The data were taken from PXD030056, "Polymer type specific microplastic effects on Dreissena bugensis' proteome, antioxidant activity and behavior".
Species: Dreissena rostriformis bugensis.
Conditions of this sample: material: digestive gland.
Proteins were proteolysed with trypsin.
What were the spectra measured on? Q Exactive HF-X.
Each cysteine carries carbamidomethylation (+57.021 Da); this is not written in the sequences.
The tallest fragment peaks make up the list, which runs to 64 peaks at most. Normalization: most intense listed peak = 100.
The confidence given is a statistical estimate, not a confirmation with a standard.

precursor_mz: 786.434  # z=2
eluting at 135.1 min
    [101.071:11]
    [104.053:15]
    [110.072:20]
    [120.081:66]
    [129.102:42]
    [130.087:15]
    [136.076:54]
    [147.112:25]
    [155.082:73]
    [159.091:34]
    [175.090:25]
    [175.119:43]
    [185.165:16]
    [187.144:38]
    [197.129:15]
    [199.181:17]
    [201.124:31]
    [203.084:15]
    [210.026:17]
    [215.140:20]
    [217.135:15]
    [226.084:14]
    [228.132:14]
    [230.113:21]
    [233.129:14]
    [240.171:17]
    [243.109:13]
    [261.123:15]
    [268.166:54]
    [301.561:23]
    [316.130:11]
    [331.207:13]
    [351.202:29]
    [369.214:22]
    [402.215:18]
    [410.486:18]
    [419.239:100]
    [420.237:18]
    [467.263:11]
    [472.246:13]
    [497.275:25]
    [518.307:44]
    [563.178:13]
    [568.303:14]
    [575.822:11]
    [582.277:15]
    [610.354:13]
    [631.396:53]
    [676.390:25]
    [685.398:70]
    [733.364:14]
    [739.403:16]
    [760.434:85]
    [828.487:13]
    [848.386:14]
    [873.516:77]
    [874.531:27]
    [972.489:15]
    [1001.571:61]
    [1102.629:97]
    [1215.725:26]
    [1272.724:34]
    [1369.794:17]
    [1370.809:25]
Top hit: MAPGLTQLEIVPFR
Match probability: 99%
PTMs: none
Molecular formula: C72H118N18O19S
Monoisotopic mass: 1570.8541 Da
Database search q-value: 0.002
Specificity: one end was not made by the enzyme
Order taken from the database: M1-A2, P12-F13
Fragment annotation:
y1 175.119
y3 419.239
y4 518.307
y5 631.396
y6 760.434
y7 873.516
y8 1001.571
y9 1102.629
y10 1215.725
y11 1272.724
y12 1369.794
y12²⁺ 685.398
b2 203.084
y3-NH3 402.215
y12-H2O²⁺ 676.390
a2 175.090
internal PG 155.082
internal LT-CO 187.144
internal VP 197.129
internal LT 215.140
internal TQ 230.113
internal PGL 268.166
internal PGLT 369.214
internal PGLTQ 497.275
internal PGLTQL 610.354
Q immonium 101.071
M immonium 104.053
F immonium 120.081
y12 iso1 1370.809